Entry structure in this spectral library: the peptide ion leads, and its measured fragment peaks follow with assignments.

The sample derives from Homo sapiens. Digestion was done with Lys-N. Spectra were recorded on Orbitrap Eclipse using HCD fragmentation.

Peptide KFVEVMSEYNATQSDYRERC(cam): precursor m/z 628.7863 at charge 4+
m/z 129.102 (I=28);
m/z 136.075 (I=78) [Y immonium];
m/z 229.041 (I=13);
m/z 244.129 (I=11) [b4-NH3²⁺];
m/z 392.180 (I=26) [y5²⁺];
m/z 425.767 (I=12);
m/z 426.264 (I=13);
m/z 504.292 (I=12) [b4];
m/z 545.775 (I=12);
m/z 557.244 (I=12) [y8²⁺];
m/z 603.351 (I=36) [b5];
m/z 607.764 (I=48) [y9²⁺];
m/z 643.282 (I=61) [y10²⁺];
m/z 691.301 (I=10) [y11-H2O²⁺];
m/z 691.793 (I=13) [y11-NH3²⁺];
m/z 695.875 (I=16);
m/z 696.373 (I=47);
m/z 700.303 (I=100) [y11²⁺];
m/z 705.783 (I=10);
m/z 713.633 (I=14);
m/z 719.638 (I=12);
m/z 734.389 (I=18) [b6];
m/z 752.915 (I=19);
m/z 773.327 (I=18) [y12-NH3²⁺];
m/z 780.928 (I=33);
m/z 781.426 (I=81);
m/z 781.843 (I=20) [y12²⁺];
m/z 782.343 (I=32) [y12²⁺ iso1];
m/z 783.358 (I=14) [y5];
m/z 794.791 (I=25);
m/z 795.115 (I=43);
m/z 795.459 (I=16);
m/z 821.421 (I=12) [b7];
m/z 830.954 (I=11);
m/z 837.849 (I=13) [y13-NH3²⁺];
m/z 850.519 (I=11);
m/z 851.533 (I=10);
m/z 881.366 (I=15) [y6-NH3];
m/z 889.869 (I=24) [y14²⁺];
m/z 950.458 (I=22) [b8]
How sure: 99%

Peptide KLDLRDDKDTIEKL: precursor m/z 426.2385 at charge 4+
m/z 129.102 (I=100);
m/z 132.102 (I=21) [y1];
m/z 147.113 (I=7);
m/z 187.145 (I=9);
m/z 197.164 (I=14);
m/z 229.021 (I=16);
m/z 240.135 (I=32);
m/z 258.146 (I=12);
m/z 260.197 (I=20) [y2];
m/z 340.187 (I=13) [b3-NH3];
m/z 357.213 (I=7) [b3];
m/z 361.523 (I=8);
m/z 371.225 (I=13) [y3-H2O];
m/z 372.187 (I=8);
m/z 389.239 (I=16) [y3];
m/z 409.219 (I=7);
m/z 417.483 (I=8);
m/z 417.730 (I=17);
m/z 421.984 (I=23) [precursor-NH3⁴⁺];
m/z 422.235 (I=22) [precursor-NH3⁴⁺ iso1];
m/z 443.245 (I=10);
m/z 443.574 (I=12);
m/z 449.249 (I=23) [y11³⁺];
m/z 486.244 (I=7);
m/z 500.247 (I=12) [internal DLRD];
m/z 502.326 (I=10) [y4];
m/z 524.612 (I=10);
m/z 524.948 (I=12);
m/z 525.287 (I=17) [y13³⁺];
m/z 536.769 (I=7);
m/z 542.274 (I=8);
m/z 579.314 (I=11);
m/z 603.372 (I=11) [y5];
m/z 608.325 (I=8);
m/z 616.826 (I=10) [y10²⁺];
m/z 617.329 (I=11) [y10²⁺ iso1];
m/z 721.871 (I=7) [b12²⁺];
m/z 730.879 (I=11) [y12²⁺];
m/z 731.385 (I=17) [y12²⁺ iso1];
m/z 743.363 (I=11)
How sure: 99%